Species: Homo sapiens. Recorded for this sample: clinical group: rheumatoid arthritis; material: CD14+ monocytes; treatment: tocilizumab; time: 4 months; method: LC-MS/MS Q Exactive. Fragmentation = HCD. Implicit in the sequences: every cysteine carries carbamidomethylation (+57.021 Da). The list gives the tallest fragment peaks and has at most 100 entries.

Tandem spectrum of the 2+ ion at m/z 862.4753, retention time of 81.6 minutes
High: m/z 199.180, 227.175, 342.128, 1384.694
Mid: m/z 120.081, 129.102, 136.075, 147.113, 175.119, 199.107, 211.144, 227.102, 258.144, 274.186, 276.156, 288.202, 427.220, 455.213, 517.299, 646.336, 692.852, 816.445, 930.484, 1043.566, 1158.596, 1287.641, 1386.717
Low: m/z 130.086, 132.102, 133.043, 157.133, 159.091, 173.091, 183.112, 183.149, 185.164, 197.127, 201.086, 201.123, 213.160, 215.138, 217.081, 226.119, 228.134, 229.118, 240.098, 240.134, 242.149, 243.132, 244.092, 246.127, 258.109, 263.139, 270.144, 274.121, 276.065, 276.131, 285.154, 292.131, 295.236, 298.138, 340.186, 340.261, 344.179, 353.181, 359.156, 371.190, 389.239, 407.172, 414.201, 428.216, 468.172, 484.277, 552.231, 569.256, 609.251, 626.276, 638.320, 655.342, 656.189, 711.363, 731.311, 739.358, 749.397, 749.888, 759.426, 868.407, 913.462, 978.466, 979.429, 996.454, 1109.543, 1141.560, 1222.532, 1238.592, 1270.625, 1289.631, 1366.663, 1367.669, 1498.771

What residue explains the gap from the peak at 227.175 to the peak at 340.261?
The interval measures 113.086 and matches leucine or isoleucine (L/I), residue mass 113.084.

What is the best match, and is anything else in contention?
ILLPEDINGLEQLEK, 99%

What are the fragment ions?
147.113	y(1)+
276.156	y(2)+
389.239	y(3)+
517.299	y(4)+
646.336	y(5)+
759.426	y(6)+
816.445	y(7)+
930.484	y(8)+
1043.566	y(9)+
1158.596	y(10)+
1287.641	y(11)+
1384.694	y(12)+
692.852	y(12)++
749.397	y(13)++
227.175	b(2)+
340.261	b(3)+
129.102	y(1)-H2O+
130.086	y(1)-NH3+
258.144	y(2)-H2O+
913.462	y(8)-NH3+
1141.560	y(10)-NH3+
1270.625	y(11)-NH3+
1367.669	y(12)-NH3+
199.180	a(2)+
183.149	int LP-CO
199.107	int PE-CO
201.123	int DI-CO
211.144	int LP
215.138	int LE-CO
227.102	int PE
228.134	int IN
229.118	int DI
240.098	int EQ-H2O
242.149	int QL
243.132	int LE
258.109	int EQ
285.154	int ING
340.186	int LPE
342.128	int PED
353.181	int LEQ-H2O
371.190	int LEQ
414.201	int NGLE
428.216	int GLEQ
455.213	int LPED
484.277	int LEQL
569.256	int PEDIN
626.276	int PEDING

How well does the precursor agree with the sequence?
The calculated m/z comes out at 862.4775, for an error of -2.5 ppm.

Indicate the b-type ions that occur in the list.
b2 and b3.

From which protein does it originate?
Serpin B10 (SERPINB10, P48595), residues 252 to 266.